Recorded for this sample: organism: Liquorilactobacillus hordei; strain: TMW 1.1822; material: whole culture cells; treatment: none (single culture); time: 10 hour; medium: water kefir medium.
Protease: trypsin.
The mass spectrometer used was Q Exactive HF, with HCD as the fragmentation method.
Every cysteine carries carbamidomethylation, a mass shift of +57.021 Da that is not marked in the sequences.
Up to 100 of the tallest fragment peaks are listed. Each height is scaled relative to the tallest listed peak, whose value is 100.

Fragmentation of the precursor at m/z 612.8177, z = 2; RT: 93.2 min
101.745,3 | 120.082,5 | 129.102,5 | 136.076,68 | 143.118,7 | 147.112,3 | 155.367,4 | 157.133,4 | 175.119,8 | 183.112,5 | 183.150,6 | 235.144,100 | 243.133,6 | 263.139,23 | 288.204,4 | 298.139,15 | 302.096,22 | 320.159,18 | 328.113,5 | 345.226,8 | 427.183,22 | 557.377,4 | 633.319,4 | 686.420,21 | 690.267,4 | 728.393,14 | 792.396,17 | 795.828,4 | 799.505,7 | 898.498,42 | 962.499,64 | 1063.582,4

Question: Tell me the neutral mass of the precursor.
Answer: 1223.621 Da; that is (m/z − 1.00728) times 2.

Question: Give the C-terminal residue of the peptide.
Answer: R, arginine.

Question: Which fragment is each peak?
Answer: 175.119 y1 | 288.204 y2 | 792.396 y6 | 962.499 y8 | 263.139 b2 | 320.159 b3 | 728.393 y6-CH4SO | 898.498 y8-CH4SO | 235.144 a2 | 243.133 EL internal | 136.076 immonium Y

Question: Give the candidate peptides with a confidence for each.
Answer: YVGIDM(+15.99)ELIR - secure, 99%